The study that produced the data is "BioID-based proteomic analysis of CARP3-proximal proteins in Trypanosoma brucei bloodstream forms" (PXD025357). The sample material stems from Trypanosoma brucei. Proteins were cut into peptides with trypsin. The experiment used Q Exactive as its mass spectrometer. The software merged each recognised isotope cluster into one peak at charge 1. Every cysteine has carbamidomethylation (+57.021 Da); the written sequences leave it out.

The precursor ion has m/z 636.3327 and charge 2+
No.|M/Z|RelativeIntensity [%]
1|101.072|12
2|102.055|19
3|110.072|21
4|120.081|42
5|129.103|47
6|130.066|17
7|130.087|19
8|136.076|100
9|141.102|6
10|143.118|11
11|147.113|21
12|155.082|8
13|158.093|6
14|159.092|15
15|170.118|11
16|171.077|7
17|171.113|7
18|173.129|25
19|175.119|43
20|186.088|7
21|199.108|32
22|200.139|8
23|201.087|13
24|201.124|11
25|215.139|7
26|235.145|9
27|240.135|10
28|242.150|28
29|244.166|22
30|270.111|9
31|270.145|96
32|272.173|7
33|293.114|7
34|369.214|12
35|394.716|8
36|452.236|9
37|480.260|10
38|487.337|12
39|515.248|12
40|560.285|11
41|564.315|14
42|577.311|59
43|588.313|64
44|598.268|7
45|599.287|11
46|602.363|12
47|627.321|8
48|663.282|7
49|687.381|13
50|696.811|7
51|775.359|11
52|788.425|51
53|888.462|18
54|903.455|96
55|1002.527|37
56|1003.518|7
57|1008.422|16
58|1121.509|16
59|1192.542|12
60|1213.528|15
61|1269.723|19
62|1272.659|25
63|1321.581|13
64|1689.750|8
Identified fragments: 102.055: E immonium, 129.103: y1-H2O, 130.087: y1-NH3, 147.113: y1, 171.113: a2, 199.108: b2, 242.150: a3, 270.145: b3, 369.214: b4, 394.716: y7^2+, 487.337: y4, 602.363: y5, 788.425: y7, 903.455: y8, 1002.527: y9
Assignment: (fo)-LGAVDGEDAIRK (confidence 0.85)
Modifications: formylation on the N-terminus
Cleavages seen: 7 of 11